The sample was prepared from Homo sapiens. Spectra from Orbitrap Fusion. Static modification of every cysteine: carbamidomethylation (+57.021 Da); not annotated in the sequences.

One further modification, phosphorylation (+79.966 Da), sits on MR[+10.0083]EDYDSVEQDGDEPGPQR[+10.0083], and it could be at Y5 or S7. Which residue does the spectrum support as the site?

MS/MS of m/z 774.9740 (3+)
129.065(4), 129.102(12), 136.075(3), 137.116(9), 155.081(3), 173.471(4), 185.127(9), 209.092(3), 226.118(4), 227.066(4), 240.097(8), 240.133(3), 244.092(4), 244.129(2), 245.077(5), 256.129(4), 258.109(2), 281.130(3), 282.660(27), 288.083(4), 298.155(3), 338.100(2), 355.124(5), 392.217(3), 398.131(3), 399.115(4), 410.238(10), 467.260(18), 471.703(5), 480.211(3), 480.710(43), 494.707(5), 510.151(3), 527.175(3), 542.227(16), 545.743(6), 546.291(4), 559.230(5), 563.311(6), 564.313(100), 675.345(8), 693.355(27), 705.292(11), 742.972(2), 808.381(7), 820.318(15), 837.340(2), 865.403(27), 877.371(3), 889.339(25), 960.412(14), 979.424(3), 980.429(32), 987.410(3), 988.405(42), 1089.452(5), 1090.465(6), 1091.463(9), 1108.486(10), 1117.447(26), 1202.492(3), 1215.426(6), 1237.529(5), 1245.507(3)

Ion(s) b5 at 705.292 and b6 at 820.318: match for S7, no match for Y5. Result: site S7, MR[+10.0083]EDYDS[+79.9663]VEQDGDEPGPQR[+10.0083].

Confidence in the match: 99%
Annotated peaks:
136.075  Imm-Y
155.081  internal-PG
185.127  y1
226.118  internal-PQ
227.066  internal-ED-H2O
240.097  internal-EQ-H2O
244.092  internal-QD
245.077  internal-ED
258.109  internal-EQ
281.130  b2-NH3
282.660  y5^2
288.083  internal-DGD
298.155  b2
410.238  y3
467.260  y4
494.707  b8-H3PO4^2
542.227  b4
545.743  y10-H2O^2
559.230  b9-H3PO4^2
564.313  y5
675.345  y6-H2O
693.355  y6
705.292  b5
808.381  y7
820.318  b6
865.403  y8
889.339  b7-H3PO4
980.429  y9
988.405  b8-H3PO4
1091.463  y10-NH3
1108.486  y10
1117.447  b9-H3PO4
1215.426  b9
1237.529  y11
1245.507  b10-H3PO4